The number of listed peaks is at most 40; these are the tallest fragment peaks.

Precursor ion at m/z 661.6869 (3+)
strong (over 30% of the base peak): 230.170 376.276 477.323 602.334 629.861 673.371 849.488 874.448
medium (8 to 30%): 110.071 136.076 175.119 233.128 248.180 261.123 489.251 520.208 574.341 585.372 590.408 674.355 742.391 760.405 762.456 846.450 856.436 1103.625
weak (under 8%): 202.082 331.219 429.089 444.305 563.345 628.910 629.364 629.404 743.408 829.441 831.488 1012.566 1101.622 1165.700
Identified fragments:
y1: 376.276
y2: 477.323
y3: 590.408
y5: 762.456
y6: 849.488
b3: 489.251
b4: 602.334
b5: 673.371
b6: 760.405
b7: 874.448
b6-H2O: 742.391
b7-H2O: 856.436
a4: 574.341
a7: 846.450
SN internal: 202.082
PY-CO internal: 233.128
PY internal: 261.123
PYSGD internal: 520.208
imm Y: 136.076
tag ion: 230.170
Match: (tmt)-DGSLASNPYSGDLTK(tmt)
Certainty: high, 99%
Modifications: a TMT 6/10/11-plex tag on the N-terminus and a TMT 6/10/11-plex tag on K15; Elemental formula: C80[13C]8H141N19[15N]2O30; Theoretical neutral mass: 1982.0362 Da; Precursor mass error: +1.3 ppm; Explained intensity: 68%; Measured neutral mass: 1982.039 Da

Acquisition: Sample origin: Rattus norvegicus. Sample details: strain: INS-1E; material: cell lysate; medium: Krebs-Ringer bicarbonate HEPES buffer; multiplexed conditions: high glucose 16.7 mM and low glucose 2.5 mM at 5, 30 and 60 min. Enzyme: trypsin. The experiment used LTQ Orbitrap Elite as its mass spectrometer.